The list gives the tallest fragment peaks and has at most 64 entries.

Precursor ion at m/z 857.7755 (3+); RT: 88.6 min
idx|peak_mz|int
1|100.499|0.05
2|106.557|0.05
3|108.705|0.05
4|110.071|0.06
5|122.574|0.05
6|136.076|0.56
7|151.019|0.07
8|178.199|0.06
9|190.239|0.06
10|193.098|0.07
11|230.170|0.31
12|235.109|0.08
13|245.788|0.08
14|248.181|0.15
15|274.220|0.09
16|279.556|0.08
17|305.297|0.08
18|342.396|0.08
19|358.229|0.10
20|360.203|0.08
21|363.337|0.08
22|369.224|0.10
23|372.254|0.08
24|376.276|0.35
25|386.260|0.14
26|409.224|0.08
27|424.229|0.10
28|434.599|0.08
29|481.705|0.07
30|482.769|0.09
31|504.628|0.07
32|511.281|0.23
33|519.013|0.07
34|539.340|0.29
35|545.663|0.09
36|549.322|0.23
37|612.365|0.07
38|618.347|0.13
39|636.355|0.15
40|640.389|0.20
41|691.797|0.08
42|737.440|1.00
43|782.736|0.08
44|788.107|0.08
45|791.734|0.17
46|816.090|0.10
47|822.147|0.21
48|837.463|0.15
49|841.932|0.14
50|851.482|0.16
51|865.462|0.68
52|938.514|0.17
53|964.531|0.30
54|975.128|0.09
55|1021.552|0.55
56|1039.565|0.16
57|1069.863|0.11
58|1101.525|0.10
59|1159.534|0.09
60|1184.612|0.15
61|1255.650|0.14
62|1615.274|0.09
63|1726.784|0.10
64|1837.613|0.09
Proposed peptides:
* (+229.16)-GVYSTQVGYAGGYTSNPTYK(+229.16) - near certain
Elemental formula: C111[13C]8H177N25[15N]2O36
Error: -0.5 ppm
Matched intensity: 63%
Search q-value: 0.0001
Protein: peptide-methionine (S)-S-oxide reductase (MSRA, A0ABI7ZIB7)
Order taken from the database: G1-V2, T5-Q6, G11-Y13
Interpreted peaks: 737.440 = y4, 865.462 = b6, 136.076 = imm. Y, 1021.552 = b8, 376.276 = y1, 230.170 = whole tag, 964.531 = b7, 539.340 = y2, 549.322 = b3, 511.281 = y7-H2O^2+, 640.389 = y3, 938.514 = y6, 851.482 = y5, 1039.565 = y7, 1184.612 = b9, 636.355 = b4, 837.463 = a6, 386.260 = b2, 1255.650 = b10, 618.347 = b4-H2O, 369.224 = y4^2+, 235.109 = internal YA

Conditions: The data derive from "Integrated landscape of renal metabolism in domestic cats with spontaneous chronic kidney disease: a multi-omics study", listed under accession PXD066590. The analysed material came from Felis catus. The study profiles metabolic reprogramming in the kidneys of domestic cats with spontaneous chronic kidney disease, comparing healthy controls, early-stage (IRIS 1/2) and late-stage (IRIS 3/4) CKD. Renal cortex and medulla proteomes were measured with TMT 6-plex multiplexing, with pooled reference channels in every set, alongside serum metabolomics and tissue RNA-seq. The sample: material: kidney medulla. Digestion of the proteins employed trypsin. The data come from Orbitrap Fusion Lumos.